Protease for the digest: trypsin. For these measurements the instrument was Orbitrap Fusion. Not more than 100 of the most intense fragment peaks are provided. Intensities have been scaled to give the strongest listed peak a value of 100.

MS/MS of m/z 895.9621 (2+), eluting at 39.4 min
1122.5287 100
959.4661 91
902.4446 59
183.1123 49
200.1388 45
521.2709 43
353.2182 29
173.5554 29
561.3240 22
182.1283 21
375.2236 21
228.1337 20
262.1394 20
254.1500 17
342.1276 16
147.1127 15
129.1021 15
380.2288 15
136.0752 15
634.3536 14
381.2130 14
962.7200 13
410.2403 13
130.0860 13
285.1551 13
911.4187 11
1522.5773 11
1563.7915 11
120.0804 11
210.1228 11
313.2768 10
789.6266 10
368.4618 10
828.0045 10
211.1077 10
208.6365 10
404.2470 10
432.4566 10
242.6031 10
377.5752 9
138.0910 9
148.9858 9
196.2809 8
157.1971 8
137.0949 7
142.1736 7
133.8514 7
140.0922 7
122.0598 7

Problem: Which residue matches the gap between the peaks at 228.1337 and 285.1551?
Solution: Subtraction gives 57.0214, which matches the residue mass of glycine (G) (57.0215).

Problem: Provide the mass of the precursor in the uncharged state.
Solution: 1789.910 Da, obtained as 2 × (m/z − 1.00728).

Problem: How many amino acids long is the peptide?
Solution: It has 17 residues.

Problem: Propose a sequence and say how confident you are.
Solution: QVGLGTLYGPEDSVIDK - 0.99

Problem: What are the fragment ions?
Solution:
y1+	147.1127
y2+	262.1394
y3+	375.2236
y5+	561.3240
y8+	902.4446
y9+	959.4661
y10+	1122.5287
y15+	1563.7915
b2+	228.1337
b3+	285.1551
y1-H2O+	129.1021
y1-NH3+	130.0860
b2-H2O+	210.1228
b2-NH3+	211.1077
b4-H2O+	380.2288
b4-NH3+	381.2130
a2+	200.1388
int. PED	342.1276
Y immonium	136.0752